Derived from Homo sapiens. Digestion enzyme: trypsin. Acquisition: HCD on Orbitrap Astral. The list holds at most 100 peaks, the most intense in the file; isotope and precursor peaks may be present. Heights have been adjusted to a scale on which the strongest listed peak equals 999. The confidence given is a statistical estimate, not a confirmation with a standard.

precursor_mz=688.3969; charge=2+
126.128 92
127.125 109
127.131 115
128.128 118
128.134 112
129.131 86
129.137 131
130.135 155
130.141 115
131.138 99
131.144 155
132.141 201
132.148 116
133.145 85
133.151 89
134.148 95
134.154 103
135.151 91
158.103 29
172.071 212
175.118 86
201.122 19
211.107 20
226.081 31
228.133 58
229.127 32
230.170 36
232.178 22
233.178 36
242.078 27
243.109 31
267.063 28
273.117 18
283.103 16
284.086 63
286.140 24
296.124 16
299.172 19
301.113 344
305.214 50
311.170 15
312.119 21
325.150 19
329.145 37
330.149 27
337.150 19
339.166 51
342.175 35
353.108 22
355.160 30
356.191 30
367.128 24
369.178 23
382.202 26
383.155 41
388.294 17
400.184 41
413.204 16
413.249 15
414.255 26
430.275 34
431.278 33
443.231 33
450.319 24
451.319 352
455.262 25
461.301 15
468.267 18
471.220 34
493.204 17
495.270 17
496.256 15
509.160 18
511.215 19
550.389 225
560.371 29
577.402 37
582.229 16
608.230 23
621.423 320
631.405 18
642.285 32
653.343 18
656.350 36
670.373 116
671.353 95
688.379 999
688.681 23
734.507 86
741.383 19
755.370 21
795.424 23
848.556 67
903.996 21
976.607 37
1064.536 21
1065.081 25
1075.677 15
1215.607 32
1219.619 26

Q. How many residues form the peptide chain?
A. Residues: 10.

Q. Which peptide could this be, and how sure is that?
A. NGEVQNLAVK(+304.21)
Probability: 99%

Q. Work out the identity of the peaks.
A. 126.128 is tag reporter; 127.125 is tag reporter; 127.131 is tag reporter; 128.128 is tag reporter; 128.134 is tag reporter; 129.131 is tag reporter; 129.137 is tag reporter; 130.135 is tag reporter; 130.141 is tag reporter; 131.138 is tag reporter; 131.144 is tag reporter; 132.141 is tag reporter; 132.148 is tag reporter; 133.145 is tag reporter; 133.151 is tag reporter; 134.148 is tag reporter; 134.154 is tag reporter; 135.151 is tag reporter; 172.071 is b2; 228.133 is VQ internal; 243.109 is QN internal; 273.117 is a3; 283.103 is b3-H2O; 284.086 is b3-NH3; 286.140 is GEV internal; 299.172 is NLA internal; 301.113 is b3; 305.214 is cleaved tag; 342.175 is VQN internal; 356.191 is QNL internal; 383.155 is b4-NH3; 400.184 is b4; 451.319 is y1; 455.262 is VQNL internal; 471.220 is EVQN internal; 511.215 is b5-NH3; 550.389 is y2; 621.423 is y3; 642.285 is b6; 734.507 is y4; 755.370 is b7; 848.556 is y5; 976.607 is y6; 1075.677 is y7

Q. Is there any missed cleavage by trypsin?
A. No missed cleavages.

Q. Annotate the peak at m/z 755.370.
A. m/z 755.370 is b7: the first 7 residues (NGEVQNL), charge 1+.

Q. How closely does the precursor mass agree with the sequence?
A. A theoretical m/z of 688.3969 puts the error at +0.1 ppm.